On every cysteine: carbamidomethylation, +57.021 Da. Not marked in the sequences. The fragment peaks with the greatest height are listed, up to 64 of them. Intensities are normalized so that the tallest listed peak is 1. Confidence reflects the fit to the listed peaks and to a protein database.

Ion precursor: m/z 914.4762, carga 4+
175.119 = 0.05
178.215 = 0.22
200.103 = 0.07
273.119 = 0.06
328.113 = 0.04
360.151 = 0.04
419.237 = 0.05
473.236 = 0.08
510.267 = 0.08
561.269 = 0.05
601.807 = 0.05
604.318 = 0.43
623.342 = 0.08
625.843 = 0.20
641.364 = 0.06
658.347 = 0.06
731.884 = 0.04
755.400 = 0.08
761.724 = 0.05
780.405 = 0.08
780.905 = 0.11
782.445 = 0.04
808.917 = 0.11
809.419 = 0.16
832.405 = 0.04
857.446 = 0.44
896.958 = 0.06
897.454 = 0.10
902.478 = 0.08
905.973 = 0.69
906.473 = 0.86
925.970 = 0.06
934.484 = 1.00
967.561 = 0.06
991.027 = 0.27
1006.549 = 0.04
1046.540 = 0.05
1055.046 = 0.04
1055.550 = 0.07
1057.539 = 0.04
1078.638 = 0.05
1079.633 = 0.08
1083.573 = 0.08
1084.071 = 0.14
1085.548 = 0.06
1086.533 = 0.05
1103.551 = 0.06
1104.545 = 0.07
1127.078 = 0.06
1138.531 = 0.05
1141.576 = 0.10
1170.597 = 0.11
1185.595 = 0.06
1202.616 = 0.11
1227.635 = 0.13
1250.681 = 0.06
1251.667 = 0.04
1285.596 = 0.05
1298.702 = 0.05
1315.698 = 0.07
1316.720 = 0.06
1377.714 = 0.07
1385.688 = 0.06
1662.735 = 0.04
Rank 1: AGAAGSLLNFGSGVLSSGQLGPPGPPDAPDRAALHPFR
Posterior probability: 99%
Could also be: none
Modifications: none; Elemental formula: C162H252N48O49; Mass error: +1.5 ppm; Bonds covered: 22 of 37; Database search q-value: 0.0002; Protein: Inter-alpha-trypsin inhibitor heavy chain 4 (ITIH4, F7GAG4); Location: 666-703; Protein's organism: Macaca mulatta; Observed mass: 3653.876 Da; Stretches of unproven order: A1-A3, A4-L8, G11-S12, P26-D27, A28-D30, R31-H35, P36-F37
Fragment annotation:
175.119 = 0.05 <y1>
178.215 = 0.22 <?>
200.103 = 0.07 <b3>
273.119 = 0.06 <int SGQ>
328.113 = 0.04 <?>
360.151 = 0.04 <int SSGQ>
419.237 = 0.05 <y3>
473.236 = 0.08 <?>
510.267 = 0.08 <b7-H2O>
561.269 = 0.05 <int PPGPPD>
601.807 = 0.05 <?>
604.318 = 0.43 <y17+++>
623.342 = 0.08 <b8-H2O>
625.843 = 0.20 <y11++>
641.364 = 0.06 <b8>
658.347 = 0.06 <?>
731.884 = 0.04 <y13++>
755.400 = 0.08 <b9>
761.724 = 0.05 <?>
780.405 = 0.08 <y14++>
780.905 = 0.11 <y14++ isotope>
782.445 = 0.04 <?>
808.917 = 0.11 <y15++>
809.419 = 0.16 <y15++ isotope>
832.405 = 0.04 <?>
857.446 = 0.44 <y16++>
896.958 = 0.06 <y17-H2O++>
897.454 = 0.10 <y17-NH3++>
902.478 = 0.08 <b10>
905.973 = 0.69 <y17++>
906.473 = 0.86 <y17++ isotope>
925.970 = 0.06 <y18-NH3++>
934.484 = 1.00 <y18++>
967.561 = 0.06 <y8>
991.027 = 0.27 <y19++>
1006.549 = 0.04 <?>
1046.540 = 0.05 <b12>
1055.046 = 0.04 <y20++>
1055.550 = 0.07 <y20++ isotope>
1057.539 = 0.04 <?>
1078.638 = 0.05 <?>
1079.633 = 0.08 <?>
1083.573 = 0.08 <y21++>
1084.071 = 0.14 <y21++ isotope>
1085.548 = 0.06 <b13-H2O>
1086.533 = 0.05 <b13-NH3>
1103.551 = 0.06 <b13>
1104.545 = 0.07 <b13 isotope>
1127.078 = 0.06 <y22++>
1138.531 = 0.05 <?>
1141.576 = 0.10 <?>
1170.597 = 0.11 <y23++>
1185.595 = 0.06 <b14-NH3>
1202.616 = 0.11 <b14>
1227.635 = 0.13 <?>
1250.681 = 0.06 <y11>
1251.667 = 0.04 <?>
1285.596 = 0.05 <?>
1298.702 = 0.05 <?>
1315.698 = 0.07 <b15>
1316.720 = 0.06 <?>
1377.714 = 0.07 <?>
1385.688 = 0.06 <b16-NH3>
1662.735 = 0.04 <?>

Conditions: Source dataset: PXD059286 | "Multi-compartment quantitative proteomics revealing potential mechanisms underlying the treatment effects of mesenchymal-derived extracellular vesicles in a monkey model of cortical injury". Sample species: Macaca mulatta. Experimental condition: material: depleted plasma; health: cortical injury of primary motor cortex; time: 14 days after injury (before second infusion). For digestion, trypsin was used. Which instrument and fragmentation? Orbitrap Fusion Lumos and HCD.